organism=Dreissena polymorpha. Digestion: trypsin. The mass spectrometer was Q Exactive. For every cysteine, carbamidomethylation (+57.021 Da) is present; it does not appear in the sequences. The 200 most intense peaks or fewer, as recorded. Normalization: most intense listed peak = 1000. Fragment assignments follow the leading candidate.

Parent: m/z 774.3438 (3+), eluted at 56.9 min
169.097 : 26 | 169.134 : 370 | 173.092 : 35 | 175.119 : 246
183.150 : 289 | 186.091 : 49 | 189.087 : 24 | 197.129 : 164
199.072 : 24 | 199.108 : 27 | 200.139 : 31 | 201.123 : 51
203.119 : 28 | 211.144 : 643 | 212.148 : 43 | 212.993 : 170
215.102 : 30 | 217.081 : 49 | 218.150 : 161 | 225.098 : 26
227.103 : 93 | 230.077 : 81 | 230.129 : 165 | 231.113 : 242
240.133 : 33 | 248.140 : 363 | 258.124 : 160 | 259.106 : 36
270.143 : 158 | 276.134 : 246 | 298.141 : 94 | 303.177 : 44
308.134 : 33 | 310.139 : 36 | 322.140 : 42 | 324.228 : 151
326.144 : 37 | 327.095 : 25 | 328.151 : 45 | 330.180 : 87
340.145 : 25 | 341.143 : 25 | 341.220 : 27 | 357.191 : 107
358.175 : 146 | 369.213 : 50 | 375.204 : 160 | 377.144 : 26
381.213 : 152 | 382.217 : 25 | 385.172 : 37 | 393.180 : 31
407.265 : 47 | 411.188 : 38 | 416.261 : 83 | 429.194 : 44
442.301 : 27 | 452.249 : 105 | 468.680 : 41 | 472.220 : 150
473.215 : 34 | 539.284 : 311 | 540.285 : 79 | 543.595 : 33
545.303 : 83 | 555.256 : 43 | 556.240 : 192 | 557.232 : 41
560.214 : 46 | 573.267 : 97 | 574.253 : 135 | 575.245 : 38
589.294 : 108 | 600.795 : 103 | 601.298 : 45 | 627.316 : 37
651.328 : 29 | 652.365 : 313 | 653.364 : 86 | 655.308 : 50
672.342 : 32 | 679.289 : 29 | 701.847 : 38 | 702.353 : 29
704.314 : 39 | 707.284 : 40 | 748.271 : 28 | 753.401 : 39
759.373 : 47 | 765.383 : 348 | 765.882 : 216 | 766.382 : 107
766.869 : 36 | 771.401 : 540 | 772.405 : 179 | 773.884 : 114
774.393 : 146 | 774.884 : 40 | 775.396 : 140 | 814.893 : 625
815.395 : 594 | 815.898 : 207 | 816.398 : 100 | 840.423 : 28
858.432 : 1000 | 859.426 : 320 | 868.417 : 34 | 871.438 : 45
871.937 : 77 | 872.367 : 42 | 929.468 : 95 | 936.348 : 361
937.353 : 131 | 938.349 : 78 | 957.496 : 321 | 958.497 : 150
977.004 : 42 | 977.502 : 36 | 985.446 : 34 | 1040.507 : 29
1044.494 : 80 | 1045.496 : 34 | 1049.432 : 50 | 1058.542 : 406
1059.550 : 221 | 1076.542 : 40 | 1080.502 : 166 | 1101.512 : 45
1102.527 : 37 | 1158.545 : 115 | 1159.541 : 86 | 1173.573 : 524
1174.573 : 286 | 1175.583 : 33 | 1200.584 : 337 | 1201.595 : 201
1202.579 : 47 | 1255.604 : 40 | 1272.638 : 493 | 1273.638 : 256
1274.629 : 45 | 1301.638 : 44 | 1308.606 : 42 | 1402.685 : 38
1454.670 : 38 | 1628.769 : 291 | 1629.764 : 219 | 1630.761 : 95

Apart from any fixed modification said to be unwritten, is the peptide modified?
Yes, the following: oxidation on M5.

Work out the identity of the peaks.
936.348  b9
652.365  y6
539.284  y5
218.150  y2
270.143  y5^2
381.213  y3
937.353  b9 M+1
1158.545  y11
452.249  y4
929.468  y8
653.364  y6 M+1
1159.541  y11 M+1
1044.494  y9
540.285  y5 M+1
938.349  b9 M+2
201.123  y2-17
1049.432  b10
560.214  b5
1101.512  y10
468.680  b9^2
707.284  b6
326.144  b3
1045.496  y9 M+1
308.134  b3-18
200.139  y2-18
679.289  a6
382.217  y3 M+1
189.087  b2

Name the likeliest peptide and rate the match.
TSHSM[Oxidation]FGGDLNGGDNYLSAYAK (firm, 99%)

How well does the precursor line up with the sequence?
Error in ppm: +1.3 (calculated m/z 774.3428).

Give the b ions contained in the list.
b2, b3, b5, b6, b9 and b10.

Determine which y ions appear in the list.
y2, y3, y4, y5, y6, y8, y9, y10 and y11.

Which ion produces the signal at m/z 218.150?
m/z 218.150 is identified as y2, representing the last 2 residues (AK), charge 1+.